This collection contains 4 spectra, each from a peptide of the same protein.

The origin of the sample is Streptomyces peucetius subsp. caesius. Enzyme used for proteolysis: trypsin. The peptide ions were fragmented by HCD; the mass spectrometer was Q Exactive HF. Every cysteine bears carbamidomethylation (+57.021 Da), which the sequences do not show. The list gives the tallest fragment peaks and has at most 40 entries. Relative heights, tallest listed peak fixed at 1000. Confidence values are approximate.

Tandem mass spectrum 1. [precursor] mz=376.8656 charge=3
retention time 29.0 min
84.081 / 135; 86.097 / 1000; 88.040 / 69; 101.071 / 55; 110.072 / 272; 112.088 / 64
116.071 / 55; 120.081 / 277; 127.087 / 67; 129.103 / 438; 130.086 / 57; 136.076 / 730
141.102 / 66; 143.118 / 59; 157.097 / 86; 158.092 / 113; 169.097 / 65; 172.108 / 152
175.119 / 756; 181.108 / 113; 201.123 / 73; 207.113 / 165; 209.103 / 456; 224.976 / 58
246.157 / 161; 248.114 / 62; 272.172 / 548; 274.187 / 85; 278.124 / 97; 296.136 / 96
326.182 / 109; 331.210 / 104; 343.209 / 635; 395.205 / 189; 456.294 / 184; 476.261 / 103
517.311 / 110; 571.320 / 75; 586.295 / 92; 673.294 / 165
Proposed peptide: HASVYDLPAR (99%)
Explained peaks:
86.097: L/I immonium
88.040: D immonium
110.072: H immonium
112.088: R-NH3 immonium
136.076: Y immonium
141.102: internal PA-CO
158.092: y1-NH3
169.097: internal PA
172.108: y3++
175.119: y1
181.108: a2
209.103: b2
246.157: y2
278.124: b3-H2O
296.136: b3
326.182: y3-NH3
343.209: y3
395.205: b4
456.294: y4
571.320: y5
673.294: b6

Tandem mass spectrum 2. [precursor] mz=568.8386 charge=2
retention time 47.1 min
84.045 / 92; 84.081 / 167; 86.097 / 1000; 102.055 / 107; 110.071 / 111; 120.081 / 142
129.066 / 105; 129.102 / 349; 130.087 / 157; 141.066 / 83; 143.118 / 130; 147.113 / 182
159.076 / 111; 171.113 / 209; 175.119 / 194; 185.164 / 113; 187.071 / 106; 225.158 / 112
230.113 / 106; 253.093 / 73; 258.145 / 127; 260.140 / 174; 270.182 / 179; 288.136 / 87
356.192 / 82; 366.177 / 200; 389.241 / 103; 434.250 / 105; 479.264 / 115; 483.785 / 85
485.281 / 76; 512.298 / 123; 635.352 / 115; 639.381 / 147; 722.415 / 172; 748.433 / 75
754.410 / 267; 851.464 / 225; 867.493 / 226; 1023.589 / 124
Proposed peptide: LGVIDHLLEK (99%)
Explained peaks:
84.045: E-H2O immonium
84.081: K-NH3 immonium
86.097: L/I immonium
102.055: E immonium
110.071: H immonium
129.102: y1-H2O
130.087: y1-NH3
143.118: a2
147.113: y1
171.113: b2
253.093: internal DH
258.145: y2-H2O
270.182: b3
366.177: internal IDH
389.241: y3
434.250: y7++
479.264: internal IDHL
483.785: y8++
512.298: y9++
635.352: b6
639.381: y5
748.433: b7
754.410: y6
867.493: y7
1023.589: y9

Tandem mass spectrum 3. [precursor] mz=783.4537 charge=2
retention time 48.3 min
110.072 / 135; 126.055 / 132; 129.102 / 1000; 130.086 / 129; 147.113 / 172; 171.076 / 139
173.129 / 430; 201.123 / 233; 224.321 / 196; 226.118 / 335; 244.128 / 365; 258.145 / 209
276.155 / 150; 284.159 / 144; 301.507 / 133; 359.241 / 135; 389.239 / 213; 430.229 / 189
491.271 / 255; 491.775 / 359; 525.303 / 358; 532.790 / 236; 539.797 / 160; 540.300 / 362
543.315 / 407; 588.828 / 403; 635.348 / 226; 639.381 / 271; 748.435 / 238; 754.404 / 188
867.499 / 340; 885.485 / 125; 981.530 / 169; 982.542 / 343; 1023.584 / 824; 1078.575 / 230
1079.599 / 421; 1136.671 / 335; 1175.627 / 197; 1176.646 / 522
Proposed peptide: VSDKLGVIDHLLEK (99%)
Explained peaks:
110.072: H immonium
129.102: y1-H2O
130.086: y1-NH3
147.113: y1
258.145: y2-H2O
276.155: y2
389.239: y3
430.229: b4
525.303: b5-H2O
532.790: b10++
543.315: b5
639.381: y5
754.404: y6
867.499: y7
1023.584: y9
1136.671: y10

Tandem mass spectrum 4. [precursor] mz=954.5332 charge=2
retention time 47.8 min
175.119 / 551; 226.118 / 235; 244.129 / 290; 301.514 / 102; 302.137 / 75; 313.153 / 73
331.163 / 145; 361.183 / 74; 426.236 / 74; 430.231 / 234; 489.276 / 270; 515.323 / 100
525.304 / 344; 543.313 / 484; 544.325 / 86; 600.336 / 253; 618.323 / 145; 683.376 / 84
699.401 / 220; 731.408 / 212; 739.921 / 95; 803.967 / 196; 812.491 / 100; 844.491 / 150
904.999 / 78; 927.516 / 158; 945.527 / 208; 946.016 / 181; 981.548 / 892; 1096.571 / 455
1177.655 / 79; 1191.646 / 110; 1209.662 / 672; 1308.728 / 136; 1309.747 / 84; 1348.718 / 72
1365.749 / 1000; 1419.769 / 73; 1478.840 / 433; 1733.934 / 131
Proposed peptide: VSDKLGVIDHLLEKADR (99%)
Explained peaks:
175.119: y1
244.129: internal DK
302.137: b3
313.153: internal SDK-H2O
331.163: internal SDK
361.183: y3
430.231: b4
489.276: y4
515.323: a5
525.304: b5-H2O
543.313: b5
600.336: b6
618.323: y5
683.376: y12++
699.401: b7
731.408: y6
739.921: y13++
803.967: y14++
812.491: b8
844.491: y7
904.999: y16++
927.516: b9
945.527: precursor-H2O++
946.016: precursor-NH3++
981.548: y8
1096.571: y9
1177.655: b11
1191.646: y10-H2O
1209.662: y10
1308.728: y11
1348.718: y12-NH3
1365.749: y12
1419.769: b13
1478.840: y13
1733.934: b16

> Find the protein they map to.
Phosphoglycerate kinase (pgk, A0ABY6I3F0).

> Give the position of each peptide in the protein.
HASVYDLPAR (158-167), VSDKLGVIDHLLEK (203-216), VSDKLGVIDHLLEKADR (203-219), LGVIDHLLEK (207-216).

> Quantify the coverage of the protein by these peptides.
27 of 403 residues covered (7%).